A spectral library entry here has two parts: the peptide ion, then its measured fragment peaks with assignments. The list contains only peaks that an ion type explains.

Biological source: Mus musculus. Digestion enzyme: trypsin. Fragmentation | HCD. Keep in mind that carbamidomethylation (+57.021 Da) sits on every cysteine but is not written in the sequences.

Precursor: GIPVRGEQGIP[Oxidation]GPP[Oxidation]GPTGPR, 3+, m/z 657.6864
127.087  5 = internal GP-CO
143.082  5 = internal P[Oxidation]G-CO
143.118  33 = a2
155.082  5 = internal GP
171.076  21 = internal P[Oxidation]G
171.113  5 = b2
197.128  1 = internal PV
268.129  2 = internal P[Oxidation]GP
349.184  9 = y7²⁺
381.176  2 = internal P[Oxidation]GPP[Oxidation]
397.711  97 = y8²⁺
419.234  1 = b8²⁺
426.222  5 = y9²⁺
438.198  2 = internal P[Oxidation]GPP[Oxidation]G
447.743  5 = b9²⁺
482.746  36 = y10²⁺
527.293  5 = y5
539.293  4 = y11²⁺
584.313  6 = y6
667.352  4 = internal PVRGEQ
697.363  43 = y7
709.399  1 = b7
794.414  13 = y8
809.462  10 = a8
837.458  14 = b8
851.435  14 = y9
866.483  4 = a9
877.454  2 = b9-NH3
894.479  40 = b9
900.971  20 = y18²⁺
901.471  25 = y18²⁺+i
947.456  2 = y10-NH3
964.484  100 = y10
979.568  35 = a10
1007.562  34 = b10
1177.632  2 = b12
Confidence: 0.90

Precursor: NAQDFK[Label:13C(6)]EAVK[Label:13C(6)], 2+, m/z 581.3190
101.071  35 = imm Q
120.081  17 = imm F
135.122  54 = y1-H2O
136.106  45 = y1-NH3
153.133  80 = y1
158.092  100 = a2
186.087  44 = b2
252.202  15 = y2
314.146  16 = b3
323.238  22 = y3
434.271  13 = y4-H2O
452.280  18 = y4
479.773  19 = y8-H2O²⁺
480.267  33 = y8-NH3²⁺
488.778  11 = y8²⁺
524.297  19 = y9²⁺
586.396  18 = y5
733.464  22 = y6
848.491  44 = y7
910.436  12 = b8
959.525  18 = y8-NH3
976.551  27 = y8
Confidence: 0.99

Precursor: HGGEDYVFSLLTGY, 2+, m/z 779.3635
102.055  8 = imm E
110.072  36 = imm H
120.081  84 = imm F
131.082  11 = internal TG-CO
136.076  62 = imm Y
159.076  42 = internal TG
173.128  19 = internal SL-CO
182.081  76 = y1
187.144  17 = internal LT-CO
195.087  12 = b2
197.128  12 = internal LT-H2O
199.180  9 = internal LL-CO
201.123  20 = internal SL
215.139  37 = internal LT
217.097  38 = internal FS-H2O
227.175  8 = internal LL
235.107  11 = internal FS
239.102  54 = y2
340.150  35 = y3
379.658  31 = b7²⁺
381.151  7 = b4
435.223  9 = y4-H2O
453.193  16 = b8²⁺
453.234  7 = y4
478.167  9 = b5-H2O
487.703  50 = b9-H2O²⁺
496.178  20 = b5
496.708  22 = b9²⁺
544.245  8 = b10-H2O²⁺
631.245  9 = a6
641.229  8 = b6-H2O
659.241  57 = b6
660.316  6 = b12²⁺
730.312  13 = a7
740.299  7 = b7-H2O
758.309  100 = b7
877.380  7 = a8
905.377  34 = b8
974.399  79 = b9-H2O
992.409  41 = b9
1077.495  11 = a10
1087.482  33 = b10-H2O
1105.491  35 = b10
1218.574  14 = b11
Confidence: 0.99